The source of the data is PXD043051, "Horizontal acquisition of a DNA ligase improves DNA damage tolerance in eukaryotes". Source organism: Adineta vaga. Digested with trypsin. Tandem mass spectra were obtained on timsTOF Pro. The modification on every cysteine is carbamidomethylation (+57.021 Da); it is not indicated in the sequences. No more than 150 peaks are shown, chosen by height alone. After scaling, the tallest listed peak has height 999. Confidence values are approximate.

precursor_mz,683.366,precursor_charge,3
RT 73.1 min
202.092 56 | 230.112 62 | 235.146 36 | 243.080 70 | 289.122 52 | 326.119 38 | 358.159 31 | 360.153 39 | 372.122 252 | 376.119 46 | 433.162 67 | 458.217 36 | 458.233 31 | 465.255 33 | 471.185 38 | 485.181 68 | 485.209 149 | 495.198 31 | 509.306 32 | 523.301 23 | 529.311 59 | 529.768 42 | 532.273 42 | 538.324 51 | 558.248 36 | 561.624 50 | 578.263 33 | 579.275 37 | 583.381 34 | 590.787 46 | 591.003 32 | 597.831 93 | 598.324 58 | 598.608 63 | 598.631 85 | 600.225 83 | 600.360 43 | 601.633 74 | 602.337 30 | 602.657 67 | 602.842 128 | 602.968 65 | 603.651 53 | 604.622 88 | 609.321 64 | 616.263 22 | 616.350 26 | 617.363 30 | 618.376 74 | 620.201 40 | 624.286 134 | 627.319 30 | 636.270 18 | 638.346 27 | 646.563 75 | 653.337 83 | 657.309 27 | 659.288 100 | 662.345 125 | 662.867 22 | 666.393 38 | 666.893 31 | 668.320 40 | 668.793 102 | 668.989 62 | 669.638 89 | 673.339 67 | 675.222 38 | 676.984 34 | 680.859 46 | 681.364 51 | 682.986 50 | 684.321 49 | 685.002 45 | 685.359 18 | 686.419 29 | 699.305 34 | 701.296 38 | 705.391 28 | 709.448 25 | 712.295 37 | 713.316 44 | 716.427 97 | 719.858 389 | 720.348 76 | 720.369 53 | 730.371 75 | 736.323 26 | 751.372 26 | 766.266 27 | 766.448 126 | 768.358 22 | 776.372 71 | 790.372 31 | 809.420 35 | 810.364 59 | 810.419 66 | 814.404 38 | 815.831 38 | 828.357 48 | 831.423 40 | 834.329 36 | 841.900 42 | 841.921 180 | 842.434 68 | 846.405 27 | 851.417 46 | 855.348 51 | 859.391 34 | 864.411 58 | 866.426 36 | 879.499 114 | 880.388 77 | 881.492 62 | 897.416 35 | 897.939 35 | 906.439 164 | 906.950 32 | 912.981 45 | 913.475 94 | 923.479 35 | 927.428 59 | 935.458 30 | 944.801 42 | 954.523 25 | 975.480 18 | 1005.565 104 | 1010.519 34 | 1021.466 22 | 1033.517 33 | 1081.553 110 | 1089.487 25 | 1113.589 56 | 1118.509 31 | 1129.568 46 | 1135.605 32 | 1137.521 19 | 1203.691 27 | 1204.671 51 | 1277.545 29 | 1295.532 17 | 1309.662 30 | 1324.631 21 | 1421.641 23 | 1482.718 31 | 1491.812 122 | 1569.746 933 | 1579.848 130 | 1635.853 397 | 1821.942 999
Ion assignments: 617.363 -> y5; 716.427 -> y6; 879.499 -> y7; 1203.691 -> y10; 602.337 -> y10 2+; 666.393 -> y11 2+; 1491.812 -> y12; 1635.853 -> y14; 1821.942 -> y15; 809.420 -> y14-H2O 2+; 666.893 -> y11 2+ M+1
Proposed peptide: LIWGSCKPQVYVDTILR
Conf.: likely, 70%
Other contenders: something else, unlikely, 30%